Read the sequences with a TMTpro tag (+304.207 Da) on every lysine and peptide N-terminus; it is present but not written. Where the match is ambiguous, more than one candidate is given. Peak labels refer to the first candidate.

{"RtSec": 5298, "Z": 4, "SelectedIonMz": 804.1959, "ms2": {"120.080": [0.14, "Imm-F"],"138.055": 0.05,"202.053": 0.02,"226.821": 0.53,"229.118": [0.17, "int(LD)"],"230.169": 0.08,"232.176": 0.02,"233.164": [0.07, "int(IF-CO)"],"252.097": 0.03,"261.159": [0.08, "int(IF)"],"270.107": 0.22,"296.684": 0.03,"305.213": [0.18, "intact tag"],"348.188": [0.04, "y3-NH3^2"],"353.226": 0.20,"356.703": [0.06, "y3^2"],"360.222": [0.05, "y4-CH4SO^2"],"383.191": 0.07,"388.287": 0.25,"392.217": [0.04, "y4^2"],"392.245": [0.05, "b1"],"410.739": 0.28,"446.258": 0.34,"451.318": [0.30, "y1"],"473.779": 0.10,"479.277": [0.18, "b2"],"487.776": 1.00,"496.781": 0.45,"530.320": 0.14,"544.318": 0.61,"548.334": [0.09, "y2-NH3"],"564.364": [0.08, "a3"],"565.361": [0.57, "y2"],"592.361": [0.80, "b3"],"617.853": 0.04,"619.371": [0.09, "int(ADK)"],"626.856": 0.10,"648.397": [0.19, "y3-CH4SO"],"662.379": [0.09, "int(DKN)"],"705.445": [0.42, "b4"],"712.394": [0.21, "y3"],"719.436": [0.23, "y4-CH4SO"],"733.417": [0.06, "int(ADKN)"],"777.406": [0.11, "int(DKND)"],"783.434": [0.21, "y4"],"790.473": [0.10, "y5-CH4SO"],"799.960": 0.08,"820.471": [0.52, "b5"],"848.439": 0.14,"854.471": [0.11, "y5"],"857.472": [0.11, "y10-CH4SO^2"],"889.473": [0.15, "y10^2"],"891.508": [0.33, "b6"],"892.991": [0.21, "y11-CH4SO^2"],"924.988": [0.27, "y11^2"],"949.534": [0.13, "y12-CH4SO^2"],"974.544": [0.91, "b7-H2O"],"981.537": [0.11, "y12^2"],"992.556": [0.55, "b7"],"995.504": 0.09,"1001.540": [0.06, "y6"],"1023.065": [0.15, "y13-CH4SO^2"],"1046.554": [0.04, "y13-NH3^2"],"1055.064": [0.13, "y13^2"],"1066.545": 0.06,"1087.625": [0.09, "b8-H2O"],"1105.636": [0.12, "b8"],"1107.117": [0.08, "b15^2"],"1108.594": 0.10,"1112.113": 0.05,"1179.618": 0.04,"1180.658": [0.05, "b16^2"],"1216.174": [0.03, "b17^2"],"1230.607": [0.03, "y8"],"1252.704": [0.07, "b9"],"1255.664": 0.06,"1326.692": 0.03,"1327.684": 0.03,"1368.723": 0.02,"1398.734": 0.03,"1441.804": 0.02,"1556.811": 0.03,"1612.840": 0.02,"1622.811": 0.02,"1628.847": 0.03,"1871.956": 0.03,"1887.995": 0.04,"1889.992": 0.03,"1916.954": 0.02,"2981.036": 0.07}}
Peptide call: SSILDATIFLADKNDFAAM[+15.9949]NK
Conf.: 99%
Modifications: oxidation on M19
Mass error: -0.9 ppm
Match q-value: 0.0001
Measured neutral mass: 3212.754 Da

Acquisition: Proteins were cut into peptides with trypsin. Note that the instrument was Orbitrap Fusion Lumos.